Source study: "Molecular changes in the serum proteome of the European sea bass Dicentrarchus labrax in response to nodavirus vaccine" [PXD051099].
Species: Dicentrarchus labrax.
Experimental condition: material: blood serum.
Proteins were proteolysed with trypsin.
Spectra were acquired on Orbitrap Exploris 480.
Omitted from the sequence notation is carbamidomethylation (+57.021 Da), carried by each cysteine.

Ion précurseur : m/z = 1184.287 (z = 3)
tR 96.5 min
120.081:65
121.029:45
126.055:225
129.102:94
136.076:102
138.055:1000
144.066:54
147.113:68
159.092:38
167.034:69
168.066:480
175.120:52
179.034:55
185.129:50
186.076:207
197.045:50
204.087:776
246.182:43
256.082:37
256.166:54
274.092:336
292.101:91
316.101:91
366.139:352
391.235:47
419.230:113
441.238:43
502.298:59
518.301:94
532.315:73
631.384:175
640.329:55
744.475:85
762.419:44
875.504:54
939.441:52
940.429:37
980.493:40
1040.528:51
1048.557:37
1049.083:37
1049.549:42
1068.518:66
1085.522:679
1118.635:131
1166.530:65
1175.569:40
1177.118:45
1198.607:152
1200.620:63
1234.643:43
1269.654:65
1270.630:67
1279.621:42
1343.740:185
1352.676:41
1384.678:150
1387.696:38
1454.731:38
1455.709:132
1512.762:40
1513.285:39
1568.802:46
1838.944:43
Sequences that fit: {"IAAYLVLMKDPQPTELAQLAN[Deamidated]ALPNEQDQQVK": "95%"}
PTMs: deamidation on N21
Elemental formula: C157H256N40O51S
Calculated mass: 3549.8389 Da
Explained intensity: 35%
Backbone bonds with an ion: 18 of 31
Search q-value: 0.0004
Annotation: 147.113 -> y1, 246.182 -> y2, 502.298 -> y4, 1085.522 -> y9, 1198.607 -> y10, 1269.654 -> y11, 1384.678 -> y12, 1455.709 -> y13, 1568.802 -> y14, 185.129 -> b2, 256.166 -> b3, 419.230 -> b4, 532.315 -> b5, 631.384 -> b6, 744.475 -> b7, 875.504 -> b8, 1118.635 -> b10, 1343.740 -> b12, 1177.118 -> b22²⁺, 129.102 -> y1-H2O, 762.419 -> b14-H2O²⁺, 391.235 -> a4, 441.238 -> internal PTEL, 640.329 -> internal PTELAQ, 136.076 -> immonium Y